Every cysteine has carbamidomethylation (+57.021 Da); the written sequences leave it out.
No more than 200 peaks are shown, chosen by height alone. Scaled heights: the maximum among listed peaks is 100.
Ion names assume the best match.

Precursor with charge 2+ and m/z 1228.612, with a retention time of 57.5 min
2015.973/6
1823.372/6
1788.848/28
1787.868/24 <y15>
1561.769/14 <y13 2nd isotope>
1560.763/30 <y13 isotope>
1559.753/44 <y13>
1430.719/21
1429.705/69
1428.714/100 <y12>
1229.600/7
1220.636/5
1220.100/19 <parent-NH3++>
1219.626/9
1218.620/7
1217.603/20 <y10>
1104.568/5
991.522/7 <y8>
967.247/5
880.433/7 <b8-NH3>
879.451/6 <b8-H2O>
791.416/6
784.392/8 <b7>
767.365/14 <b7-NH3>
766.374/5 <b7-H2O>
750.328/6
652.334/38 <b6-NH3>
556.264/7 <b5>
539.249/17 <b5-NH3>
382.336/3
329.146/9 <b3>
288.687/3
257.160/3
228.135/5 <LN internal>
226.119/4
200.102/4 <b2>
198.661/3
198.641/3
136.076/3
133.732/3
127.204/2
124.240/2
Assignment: QAELNIDIMPNPELAEQFVER, probability 90%
Chemical formula: C107H170N28O36S | Explained intensity: 64% | Observed mass: 2455.209 Da | Residues the ladder does not order: Q1-A2, L4-N5, P10-N11, P12-E13, L14-R21

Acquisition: The sample originates from Homo sapiens. The proteins were cleaved with trypsin. Fragmentation: HCD.